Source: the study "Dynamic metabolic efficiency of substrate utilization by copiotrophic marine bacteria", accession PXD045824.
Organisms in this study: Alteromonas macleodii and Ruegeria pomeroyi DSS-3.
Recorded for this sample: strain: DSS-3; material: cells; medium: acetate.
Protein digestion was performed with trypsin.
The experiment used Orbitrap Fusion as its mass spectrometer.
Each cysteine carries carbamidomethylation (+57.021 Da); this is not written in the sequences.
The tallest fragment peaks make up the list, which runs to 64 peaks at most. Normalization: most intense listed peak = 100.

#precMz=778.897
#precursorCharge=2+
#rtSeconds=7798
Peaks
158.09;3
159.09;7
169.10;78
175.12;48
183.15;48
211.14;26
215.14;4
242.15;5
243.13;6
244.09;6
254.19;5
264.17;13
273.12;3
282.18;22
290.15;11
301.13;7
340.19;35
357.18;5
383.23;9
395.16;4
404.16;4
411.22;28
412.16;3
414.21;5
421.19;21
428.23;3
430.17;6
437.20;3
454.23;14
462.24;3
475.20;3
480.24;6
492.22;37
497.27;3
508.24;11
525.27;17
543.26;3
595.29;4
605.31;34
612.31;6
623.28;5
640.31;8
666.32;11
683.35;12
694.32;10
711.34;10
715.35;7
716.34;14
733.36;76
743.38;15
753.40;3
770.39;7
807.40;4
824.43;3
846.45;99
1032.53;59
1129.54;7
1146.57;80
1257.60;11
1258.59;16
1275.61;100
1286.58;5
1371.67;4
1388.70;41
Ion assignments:
175.12  y1 +R
290.15  y2 +D
421.19  y3 +M
492.22  y4 +A
605.31  y5 +L
733.36  y6 +Q
846.45  y7 +I
1032.53  y8 +W
1146.57  y9 +N
1275.61  y10 +E
1388.70  y11 +I
743.38  y12 2+ +P
169.10  b2 +AP
282.18  b3 +I
411.22  b4 +E
525.27  b5 +N
711.34  b6 +W
824.43  b7 +I
158.09  y1-NH3
273.12  y2-NH3
404.16  y3-NH3
475.20  y4-NH3
715.35  y6-H2O
716.34  y6-NH3
1129.54  y9-NH3
1257.60  y10-H2O
1258.59  y10-NH3
1371.67  y11-NH3
264.17  b3-H2O
508.24  b5-NH3
694.32  b6-NH3
807.40  b7-NH3
254.19  a3
383.23  a4
497.27  a5
683.35  a6
770.39  prec-NH3 2+
183.15  int(PI-CO)
211.14  int(PI)
215.14  int(IE-CO)
242.15  int(IQ)
243.13  int(IE)
244.09  int(EN)
301.13  int(NW)
340.19  int(PIE)
357.18  int(IEN)
412.16  int(ENW-H2O)
414.21  int(NWI)
428.23  int(WIQ)
430.17  int(ENW)
454.23  int(PIEN)
543.26  int(IENW)
640.31  int(PIENW)
753.40  int(PIENWI)
159.09  immonium W
Top candidate: APIENWIQLAMDR
Conf.: 99%
Other contenders: none
Formula: C69H109N19O20S
Theoretical neutral mass: 1555.7817 Da
Bond coverage: 12 of 12
From protein: Isocitrate dehydrogenase [NADP] (icd, Q5LKR6)
Protein positions: 464-476
Organism: Ruegeria pomeroyi